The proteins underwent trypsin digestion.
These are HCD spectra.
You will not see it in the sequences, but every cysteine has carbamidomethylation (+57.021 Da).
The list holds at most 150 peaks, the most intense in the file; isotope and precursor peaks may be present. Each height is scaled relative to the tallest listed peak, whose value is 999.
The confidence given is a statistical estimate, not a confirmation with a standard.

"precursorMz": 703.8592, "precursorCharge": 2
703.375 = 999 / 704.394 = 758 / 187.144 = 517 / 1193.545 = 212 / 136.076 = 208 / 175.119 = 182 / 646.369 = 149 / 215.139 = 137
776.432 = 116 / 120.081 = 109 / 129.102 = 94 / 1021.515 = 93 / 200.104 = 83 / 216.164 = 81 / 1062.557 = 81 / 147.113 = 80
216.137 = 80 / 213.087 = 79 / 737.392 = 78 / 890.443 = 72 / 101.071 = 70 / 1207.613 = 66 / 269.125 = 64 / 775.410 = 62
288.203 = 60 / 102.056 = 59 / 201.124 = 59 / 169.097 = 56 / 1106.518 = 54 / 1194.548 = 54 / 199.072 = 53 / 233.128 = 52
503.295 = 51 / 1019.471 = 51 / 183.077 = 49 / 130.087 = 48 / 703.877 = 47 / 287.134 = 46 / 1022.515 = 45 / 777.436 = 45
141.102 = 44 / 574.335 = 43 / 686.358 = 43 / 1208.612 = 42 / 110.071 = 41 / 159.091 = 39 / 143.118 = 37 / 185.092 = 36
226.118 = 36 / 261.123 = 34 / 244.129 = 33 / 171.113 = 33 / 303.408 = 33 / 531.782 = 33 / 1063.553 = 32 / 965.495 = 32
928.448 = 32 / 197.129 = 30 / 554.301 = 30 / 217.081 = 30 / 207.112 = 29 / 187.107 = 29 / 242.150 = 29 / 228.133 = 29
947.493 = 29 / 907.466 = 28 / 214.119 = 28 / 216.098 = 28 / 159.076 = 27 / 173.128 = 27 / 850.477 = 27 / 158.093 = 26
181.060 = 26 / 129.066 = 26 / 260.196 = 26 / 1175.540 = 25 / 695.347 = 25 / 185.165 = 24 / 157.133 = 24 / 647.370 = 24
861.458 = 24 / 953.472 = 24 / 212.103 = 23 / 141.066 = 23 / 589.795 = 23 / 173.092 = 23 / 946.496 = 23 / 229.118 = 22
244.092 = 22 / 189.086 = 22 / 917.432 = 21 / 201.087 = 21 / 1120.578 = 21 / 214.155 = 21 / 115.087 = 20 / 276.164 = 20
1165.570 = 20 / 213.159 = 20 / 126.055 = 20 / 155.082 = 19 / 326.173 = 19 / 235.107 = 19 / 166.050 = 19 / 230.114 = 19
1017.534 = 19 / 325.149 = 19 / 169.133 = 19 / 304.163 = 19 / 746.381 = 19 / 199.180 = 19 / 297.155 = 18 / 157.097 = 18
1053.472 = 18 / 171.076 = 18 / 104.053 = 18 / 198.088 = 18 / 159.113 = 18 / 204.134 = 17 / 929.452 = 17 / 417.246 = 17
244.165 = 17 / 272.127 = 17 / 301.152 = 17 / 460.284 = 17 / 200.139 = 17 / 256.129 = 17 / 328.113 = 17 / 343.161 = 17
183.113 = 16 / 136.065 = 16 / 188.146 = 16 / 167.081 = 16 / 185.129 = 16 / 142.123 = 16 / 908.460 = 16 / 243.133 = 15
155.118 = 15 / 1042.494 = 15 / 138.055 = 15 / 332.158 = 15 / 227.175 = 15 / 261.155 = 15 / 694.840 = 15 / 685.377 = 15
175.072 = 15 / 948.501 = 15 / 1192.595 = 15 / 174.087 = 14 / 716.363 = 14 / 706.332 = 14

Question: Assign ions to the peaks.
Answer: 175.119 is y1; 304.163 is y2; 417.246 is y3; 776.432 is y6; 907.466 is y7; 1021.515 is y8; 1120.578 is y9; 1207.613 is y10; 200.104 is b2; 287.134 is b3; 158.093 is y1-17; 890.443 is y7-17; 183.077 is b2-17; 269.125 is b3-18; 695.347 is precursor-17^2; 301.152 is int. SVN; 101.071 is imm(Q); 102.056 is imm(E); 104.053 is imm(M); 136.076 is imm(Y); 777.436 is y6 isotope; 1022.515 is y8 isotope; 1208.612 is y10 isotope

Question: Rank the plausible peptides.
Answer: AQSVNMPYVIER, high
Probably co-isolated: TISSEDEPFNLR/2 at m/z 704.34, with 215.139 is b2; 288.203 is y2; 646.369 is y5; 775.410 is y6; 1106.518 is y9; 1193.545 is y10